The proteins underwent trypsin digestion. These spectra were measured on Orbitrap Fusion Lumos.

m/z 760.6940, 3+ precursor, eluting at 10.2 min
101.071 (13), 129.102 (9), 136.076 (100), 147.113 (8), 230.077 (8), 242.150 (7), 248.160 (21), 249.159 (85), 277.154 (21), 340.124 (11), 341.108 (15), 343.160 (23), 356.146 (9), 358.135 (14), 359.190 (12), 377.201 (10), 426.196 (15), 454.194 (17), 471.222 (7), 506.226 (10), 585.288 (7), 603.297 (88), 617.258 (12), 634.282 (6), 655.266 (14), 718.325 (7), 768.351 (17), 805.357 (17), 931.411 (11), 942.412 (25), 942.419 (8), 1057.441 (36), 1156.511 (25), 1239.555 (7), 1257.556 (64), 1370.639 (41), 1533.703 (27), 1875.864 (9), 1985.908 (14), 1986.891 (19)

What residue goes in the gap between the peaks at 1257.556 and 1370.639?
The separation is 113.083, consistent with leucine or isoleucine (L/I) at residue mass 113.084.

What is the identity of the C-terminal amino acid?
Lysine (K).

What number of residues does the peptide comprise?
19 residues long.

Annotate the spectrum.
101.071 is imm(Q), 129.102 is y1-H2O, 136.076 is imm(Y), 147.113 is y1, 230.077 is internal-ND, 242.150 is internal-LQ, 248.160 is y2, 249.159 is a2, 277.154 is b2, 340.124 is internal-DHS, 343.160 is internal-NDL, 356.146 is internal-PEE, 358.135 is internal-QND, 359.190 is y3-H2O, 377.201 is y3, 471.222 is internal-LQND, 506.226 is internal-NDLY, 585.288 is y5-H2O, 603.297 is y5, 617.258 is b5-NH3, 634.282 is b5, 718.325 is y6, 805.357 is y7, 942.419 is y8, 1057.441 is y9, 1156.511 is y10, 1239.555 is y11-H2O, 1257.556 is y11, 1370.639 is y12, 1533.703 is y13, 1875.864 is y16, 1985.908 is y17-H2O, 1986.891 is y17-NH3

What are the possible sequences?
YLQNDLYITVDHSDPEETK 99%

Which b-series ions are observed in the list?
b2 and b5.

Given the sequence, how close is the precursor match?
The theoretical value, m/z 760.6937, yields a relative error of +0.4 ppm.

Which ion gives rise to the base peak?
The peak at m/z 136.076 is the ion imm(Y), which here means the immonium ion of tyrosine.